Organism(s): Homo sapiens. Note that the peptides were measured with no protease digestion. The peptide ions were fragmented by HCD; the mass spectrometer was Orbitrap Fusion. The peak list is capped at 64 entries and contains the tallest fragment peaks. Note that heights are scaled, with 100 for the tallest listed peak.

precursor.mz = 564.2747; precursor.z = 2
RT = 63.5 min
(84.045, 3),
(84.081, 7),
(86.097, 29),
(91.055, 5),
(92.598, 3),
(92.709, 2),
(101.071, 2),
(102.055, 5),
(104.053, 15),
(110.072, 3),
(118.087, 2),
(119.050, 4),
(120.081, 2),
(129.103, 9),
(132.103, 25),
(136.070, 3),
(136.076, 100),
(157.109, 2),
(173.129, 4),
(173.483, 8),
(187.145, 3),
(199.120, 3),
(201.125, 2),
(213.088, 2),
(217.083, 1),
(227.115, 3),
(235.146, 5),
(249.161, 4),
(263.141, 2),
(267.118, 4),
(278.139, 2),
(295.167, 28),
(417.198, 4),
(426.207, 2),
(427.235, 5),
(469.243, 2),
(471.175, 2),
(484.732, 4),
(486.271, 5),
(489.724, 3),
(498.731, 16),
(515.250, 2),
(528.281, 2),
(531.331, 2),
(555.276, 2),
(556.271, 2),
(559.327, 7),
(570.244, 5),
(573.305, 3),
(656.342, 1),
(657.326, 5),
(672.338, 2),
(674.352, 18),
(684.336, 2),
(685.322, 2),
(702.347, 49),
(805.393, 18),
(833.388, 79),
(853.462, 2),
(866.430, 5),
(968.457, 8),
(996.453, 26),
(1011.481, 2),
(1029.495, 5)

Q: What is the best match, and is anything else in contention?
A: {"RSLESEMYL": "99%"}

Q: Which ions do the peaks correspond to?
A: immonium E-18 84.045 | immonium L/I 86.097 | immonium E 102.055 | immonium M 104.053 | y1 132.103 | immonium Y 136.076 | internal SL-28 173.129 | internal SL 201.125 | internal ES 217.083 | b2-17 227.115 | y2 295.167 | b7^2+ 417.198 | y3 426.207 | b4-17 469.243 | b4 486.271 | b8-18^2+ 489.724 | b8^2+ 498.731 | p-18^2+ 555.276 | b5 573.305 | a6 674.352 | b6-18 684.336 | b6-17 685.322 | b6 702.347 | a7 805.393 | b7 833.388 | a8 968.457 | b8 996.453

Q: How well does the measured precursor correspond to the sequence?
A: The computed m/z is 564.2737; the error is therefore +1.8 ppm.

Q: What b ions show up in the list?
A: b4, b5, b6, b7 and b8.

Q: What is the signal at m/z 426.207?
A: The peak at m/z 426.207 is the ion y3, which here means the last 3 residues (MYL), charge 1+.